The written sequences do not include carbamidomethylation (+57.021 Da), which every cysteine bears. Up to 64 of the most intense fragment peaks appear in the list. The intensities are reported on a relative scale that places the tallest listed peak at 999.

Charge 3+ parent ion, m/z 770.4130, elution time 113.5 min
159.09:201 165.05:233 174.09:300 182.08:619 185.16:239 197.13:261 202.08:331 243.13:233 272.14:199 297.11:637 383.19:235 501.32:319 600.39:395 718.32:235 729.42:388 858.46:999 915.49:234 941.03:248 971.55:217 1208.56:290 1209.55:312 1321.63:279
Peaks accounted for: 501.32 = y4, 600.39 = y5, 729.42 = y6, 858.46 = y7, 971.55 = y8, 941.03 = y16²⁺, 272.14 = y2-NH3, 1208.56 = b10-NH3, 1321.63 = b11-NH3, 243.13 = LE internal, 159.09 = imm. W, 1209.55 = b10-NH3 M+1
Likeliest peptide: QNWVERPSLDILEEVIVNR - strong, 90%
Formula: C102H165N29O32; Explained intensity: 55%; Cleavages seen: 6 of 18; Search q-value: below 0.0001; Source protein: SseB family protein (IGS65_008415, A0AAX1K266); Location: 77-95; Organism: Streptococcus mutans; Order not fixed by the main ion series: Q1-W3, V4-I11, I16-R19

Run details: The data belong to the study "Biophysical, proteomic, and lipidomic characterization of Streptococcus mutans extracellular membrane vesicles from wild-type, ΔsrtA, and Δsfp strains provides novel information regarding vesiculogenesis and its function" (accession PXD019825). The sample under study is from Streptococcus mutans serotype C. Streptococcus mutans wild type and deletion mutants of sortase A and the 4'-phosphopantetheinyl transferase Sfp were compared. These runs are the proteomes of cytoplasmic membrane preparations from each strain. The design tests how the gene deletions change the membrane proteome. Sample details: material: cytoplasmic membrane; medium: Terleckyj defined medium; genotype: sfp deletion. For digestion, trypsin was used. The measurements were made on Q Exactive HF.